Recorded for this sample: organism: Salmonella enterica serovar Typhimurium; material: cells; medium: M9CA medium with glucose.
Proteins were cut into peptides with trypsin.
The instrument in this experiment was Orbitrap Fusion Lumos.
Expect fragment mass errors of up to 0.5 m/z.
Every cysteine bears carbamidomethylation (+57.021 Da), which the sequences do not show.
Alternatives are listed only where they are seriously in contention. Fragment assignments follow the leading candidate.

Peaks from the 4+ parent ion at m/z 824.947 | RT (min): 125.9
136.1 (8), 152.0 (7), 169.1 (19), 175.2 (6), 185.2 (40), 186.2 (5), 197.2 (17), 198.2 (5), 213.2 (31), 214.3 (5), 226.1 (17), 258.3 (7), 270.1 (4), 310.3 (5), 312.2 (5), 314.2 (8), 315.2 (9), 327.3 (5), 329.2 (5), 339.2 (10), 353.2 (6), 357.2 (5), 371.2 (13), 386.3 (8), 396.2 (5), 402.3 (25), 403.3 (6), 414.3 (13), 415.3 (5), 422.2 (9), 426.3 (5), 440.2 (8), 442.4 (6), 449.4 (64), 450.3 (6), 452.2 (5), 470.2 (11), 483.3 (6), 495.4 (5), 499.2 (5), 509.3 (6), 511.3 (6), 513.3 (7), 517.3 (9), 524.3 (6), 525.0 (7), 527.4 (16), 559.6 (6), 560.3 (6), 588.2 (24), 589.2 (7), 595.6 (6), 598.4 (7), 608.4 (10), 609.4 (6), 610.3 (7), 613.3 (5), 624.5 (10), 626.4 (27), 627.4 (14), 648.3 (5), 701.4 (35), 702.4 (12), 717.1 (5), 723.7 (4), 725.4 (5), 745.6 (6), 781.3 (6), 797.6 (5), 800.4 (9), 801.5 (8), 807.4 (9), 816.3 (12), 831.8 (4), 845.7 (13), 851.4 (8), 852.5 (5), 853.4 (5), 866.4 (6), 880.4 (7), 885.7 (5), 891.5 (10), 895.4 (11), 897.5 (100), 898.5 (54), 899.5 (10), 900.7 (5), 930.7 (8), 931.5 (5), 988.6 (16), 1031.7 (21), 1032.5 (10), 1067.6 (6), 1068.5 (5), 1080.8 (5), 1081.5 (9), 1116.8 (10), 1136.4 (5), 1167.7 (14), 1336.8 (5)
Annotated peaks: {"y1+": 175.2, "y4+": 402.3, "y5+": 517.3, "y6+": 588.2, "y7+": 701.4, "y8+": 800.4, "y9+": 897.5, "y9++": 449.4, "y11+": 1067.6, "y17++": 845.7, "y19++": 930.7, "y21++": 1031.7, "y22++": 1081.5, "y23++": 1116.8, "b2+": 213.2, "b3+": 314.2, "b4+": 371.2, "b5+": 470.2, "b6+": 527.4, "b7+": 626.4, "b9+": 851.4, "y2-H2O+": 270.1, "y3-H2O+": 327.3, "b4-H2O+": 353.2, "b6-H2O+": 509.3, "b7-H2O+": 608.4, "a2+": 185.2, "y18++ or b19-H2O++": 895.4, "y4+ iso1": 403.3, "y6+ iso1": 589.2, "b7+ iso1": 627.4, "y7+ iso1": 702.4, "b9+ iso1": 852.5, "y9+ iso1": 898.5, "y11+ iso1": 1068.5}
Candidate: IVTGVGVPQITAVSDAVEALEGTGIPVIADGGIR + a sodium ion in place of a proton (+21.982 Da) (site open)
Reliability: 90%
Precursor neutral mass: 3295.759 Da